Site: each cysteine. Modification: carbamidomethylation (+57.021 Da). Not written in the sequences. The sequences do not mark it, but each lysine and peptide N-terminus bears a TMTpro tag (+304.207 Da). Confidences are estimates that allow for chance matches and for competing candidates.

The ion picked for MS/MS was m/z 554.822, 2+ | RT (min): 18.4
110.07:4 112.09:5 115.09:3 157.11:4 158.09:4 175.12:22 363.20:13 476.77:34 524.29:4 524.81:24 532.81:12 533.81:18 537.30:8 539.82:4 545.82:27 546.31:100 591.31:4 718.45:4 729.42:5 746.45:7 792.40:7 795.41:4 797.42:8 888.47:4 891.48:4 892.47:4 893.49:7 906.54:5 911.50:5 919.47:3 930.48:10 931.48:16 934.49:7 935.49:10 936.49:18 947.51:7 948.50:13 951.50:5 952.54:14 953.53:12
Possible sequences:
- GRVETSR | high
Modified residues: only the fixed ones
Molecular formula: C39[13C]7H82N14[15N]2O15
Share of listed intensity explained: 42%
Protein's organism: Homo sapiens
Annotation:
y1 +R 175.12
y3 +TS 363.20
y5 +VE 591.31
b4 746.45
y1-H2O 157.11
y1-NH3 158.09
b4-NH3 729.42
a4 718.45
precursor-H2O++ 545.82
precursor-NH3++ 546.31
Imm-R-NH3 112.09

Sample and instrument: The biological material was derived from Homo sapiens. Digestion enzyme: trypsin. Fragment spectra were generated by HCD and measured on Orbitrap Exploris 480.